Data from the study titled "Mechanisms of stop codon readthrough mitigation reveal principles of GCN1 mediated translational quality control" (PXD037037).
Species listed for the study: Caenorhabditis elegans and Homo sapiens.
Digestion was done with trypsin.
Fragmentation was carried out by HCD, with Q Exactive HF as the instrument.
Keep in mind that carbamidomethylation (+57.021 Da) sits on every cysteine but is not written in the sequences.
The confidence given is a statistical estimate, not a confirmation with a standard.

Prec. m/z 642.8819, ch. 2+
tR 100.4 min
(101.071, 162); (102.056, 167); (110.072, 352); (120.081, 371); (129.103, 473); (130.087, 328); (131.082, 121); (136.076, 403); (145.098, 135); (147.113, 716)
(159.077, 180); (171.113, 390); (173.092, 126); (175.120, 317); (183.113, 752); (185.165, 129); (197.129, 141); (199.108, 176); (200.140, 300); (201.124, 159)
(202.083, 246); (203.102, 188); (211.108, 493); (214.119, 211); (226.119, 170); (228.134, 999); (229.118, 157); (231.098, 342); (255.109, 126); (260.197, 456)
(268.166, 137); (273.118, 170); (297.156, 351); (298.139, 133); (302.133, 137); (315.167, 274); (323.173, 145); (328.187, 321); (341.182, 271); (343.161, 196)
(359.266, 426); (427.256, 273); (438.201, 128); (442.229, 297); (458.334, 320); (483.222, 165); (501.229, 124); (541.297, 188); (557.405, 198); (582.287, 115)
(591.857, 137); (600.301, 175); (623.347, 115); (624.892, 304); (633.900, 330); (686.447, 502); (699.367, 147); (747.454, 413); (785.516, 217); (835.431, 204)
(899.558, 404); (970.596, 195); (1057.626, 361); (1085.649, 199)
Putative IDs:
1. LNSANVEVVVIK, 99%
Modified residues: none
Mass error: +3.4 ppm
Protein: Proteasome subunit alpha type-5 (pas-5, Q95008)
Species: Caenorhabditis elegans
Observed mass: 1283.749 Da
Fragment annotation: immonium E 102.056; y1-H2O 129.103; y1-NH3 130.087; SA-CO internal 131.082; y1 147.113; SA internal 159.077; a2 200.140; VE-CO internal 201.124; NS internal 202.083; b2-NH3 211.108; NV internal 214.119; b2 228.134; VE internal 229.118; NSA-H2O internal 255.109; y2 260.197; NSA internal 273.118; b3-H2O 297.156; b3-NH3 298.139; b3 315.167; VEV internal 328.187; NVE internal 343.161; y3 359.266; VEVV internal 427.256; NVEV internal 442.229; y4 458.334; b5-NH3 483.222; y5 557.405; b6-NH3 582.287; y6 686.447; y7 785.516; y8 899.558; y9 970.596; y10 1057.626